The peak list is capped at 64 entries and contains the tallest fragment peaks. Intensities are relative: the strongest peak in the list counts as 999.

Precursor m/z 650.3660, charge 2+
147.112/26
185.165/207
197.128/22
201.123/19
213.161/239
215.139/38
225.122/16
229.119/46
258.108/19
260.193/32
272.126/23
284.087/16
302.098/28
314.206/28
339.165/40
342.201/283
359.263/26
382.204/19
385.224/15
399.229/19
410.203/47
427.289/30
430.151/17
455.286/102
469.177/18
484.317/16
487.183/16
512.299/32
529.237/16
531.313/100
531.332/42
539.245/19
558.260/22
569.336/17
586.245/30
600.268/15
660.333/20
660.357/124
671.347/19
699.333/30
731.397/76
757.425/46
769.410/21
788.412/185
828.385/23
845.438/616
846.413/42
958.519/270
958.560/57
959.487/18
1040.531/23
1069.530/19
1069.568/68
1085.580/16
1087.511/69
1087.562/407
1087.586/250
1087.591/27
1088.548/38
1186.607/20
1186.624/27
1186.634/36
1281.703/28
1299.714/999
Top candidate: IVELGGAEGDVLK (good)
Mods: none
Elemental formula: C57H98N14O20
Error: +7.1 ppm
Explained intensity: 78%
Observed mass: 1298.717 Da
Order not shown by the fragments: G9-D10
Marked peaks:
147.112: y1
185.165: a2
201.123: VE-CO internal
213.161: b2
229.119: VE internal
258.108: GAE internal
260.193: y2
272.126: GDV internal
284.087: EGD-H2O internal
302.098: EGD internal
314.206: a3
342.201: b3
359.263: y3
427.289: a4
455.286: b4
512.299: b5
531.313: y5
569.336: b6
660.357: y6
731.397: y7
769.410: b8
788.412: y8
845.438: y9
958.519: y10
1040.531: b11
1069.568: y11-H2O
1087.562: y11
1186.634: y12
1299.714: precursor

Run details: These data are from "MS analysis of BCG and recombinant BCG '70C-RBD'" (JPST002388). Conditions of this sample: organism: Mycobacterium bovis BCG; medium: Sauton medium; extract: SDS-PAGE gel band, in-gel trypsin digest. Cleaved with trypsin. Instrument used: TripleTOF 5600.